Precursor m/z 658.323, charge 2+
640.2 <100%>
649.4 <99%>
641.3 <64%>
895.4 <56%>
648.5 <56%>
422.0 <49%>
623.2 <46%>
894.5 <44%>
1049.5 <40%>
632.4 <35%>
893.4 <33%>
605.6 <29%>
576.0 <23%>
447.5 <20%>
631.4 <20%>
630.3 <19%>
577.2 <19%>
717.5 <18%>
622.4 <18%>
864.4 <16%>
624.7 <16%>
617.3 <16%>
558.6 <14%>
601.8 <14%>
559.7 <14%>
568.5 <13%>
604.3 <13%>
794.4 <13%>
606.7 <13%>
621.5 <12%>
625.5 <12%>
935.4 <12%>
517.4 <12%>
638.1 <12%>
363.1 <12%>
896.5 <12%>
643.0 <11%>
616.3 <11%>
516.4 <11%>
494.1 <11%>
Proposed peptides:
1. HENAFLSAEAAR (0.99)
Chemical formula: C56H86N18O19
Theoretical neutral mass: 1314.6317 Da
Explained intensity: 21%
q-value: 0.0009
Observed mass: 1314.631 Da
Matched peaks: 363.1 (b3-H2O); 517.4 (y5); 604.3 (y6); 649.4 (parent-H2O²⁺); 717.5 (y7); 864.4 (y8); 935.4 (y9); 1049.5 (y10)

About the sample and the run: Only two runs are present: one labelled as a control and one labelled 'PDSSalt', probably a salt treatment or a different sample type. The peptides result from digestion with trypsin. Precursors were fragmented using CID. Fragment masses are of low resolution, good to about 0.5 m/z.